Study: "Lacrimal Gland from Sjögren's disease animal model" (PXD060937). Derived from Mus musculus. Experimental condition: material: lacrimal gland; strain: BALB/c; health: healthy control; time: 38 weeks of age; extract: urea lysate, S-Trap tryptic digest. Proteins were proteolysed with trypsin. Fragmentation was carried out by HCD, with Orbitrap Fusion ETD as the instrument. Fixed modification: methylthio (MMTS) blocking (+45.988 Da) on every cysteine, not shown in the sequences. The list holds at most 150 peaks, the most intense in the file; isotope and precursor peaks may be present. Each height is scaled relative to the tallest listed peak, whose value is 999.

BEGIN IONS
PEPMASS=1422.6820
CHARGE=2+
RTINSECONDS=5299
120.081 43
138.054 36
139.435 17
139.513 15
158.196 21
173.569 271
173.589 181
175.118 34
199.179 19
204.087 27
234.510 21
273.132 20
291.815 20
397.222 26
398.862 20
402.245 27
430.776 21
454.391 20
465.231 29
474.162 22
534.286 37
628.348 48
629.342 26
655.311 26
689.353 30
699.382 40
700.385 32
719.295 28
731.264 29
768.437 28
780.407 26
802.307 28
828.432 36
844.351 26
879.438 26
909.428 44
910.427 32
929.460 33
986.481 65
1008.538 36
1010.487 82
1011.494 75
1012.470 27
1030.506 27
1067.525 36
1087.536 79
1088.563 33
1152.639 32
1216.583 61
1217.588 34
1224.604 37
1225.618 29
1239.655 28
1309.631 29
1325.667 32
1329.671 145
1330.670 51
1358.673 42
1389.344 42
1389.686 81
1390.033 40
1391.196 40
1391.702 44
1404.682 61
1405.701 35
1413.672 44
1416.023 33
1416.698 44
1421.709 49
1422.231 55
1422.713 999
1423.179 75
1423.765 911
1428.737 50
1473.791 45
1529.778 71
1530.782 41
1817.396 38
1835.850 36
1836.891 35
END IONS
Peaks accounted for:
175.118,y1
402.245,y4
628.348,y6
699.382,y7
828.432,y8
929.460,y9
986.481,y10
1087.536,y11
1216.583,y12
1329.671,y13
1428.737,y14
1529.778,y15
844.351,b8
1413.672,parent-H2O++
474.162,int DWGD
700.385,y7 iso1
1217.588,y12 iso1
1330.670,y13 iso1
1530.782,y15 iso1
Proposed peptides:
* IDWGDDAAAASEITVLETGTEAPEGVAR | high, 90%
PTMs: none
Chemical formula: C121H190N32O47
Calculated monoisotopic mass: 2843.3461 Da
Cleavages seen: 13 of 27
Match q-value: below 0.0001
Source protein: CDK5 regulatory subunit-associated protein 3 (Cdk5rap3, Q99LM2)
Location: 306-333
Taxon: Mus musculus
Residues whose order the peaks leave open: I1-A8, A9-I13, P23-E24, G25-A27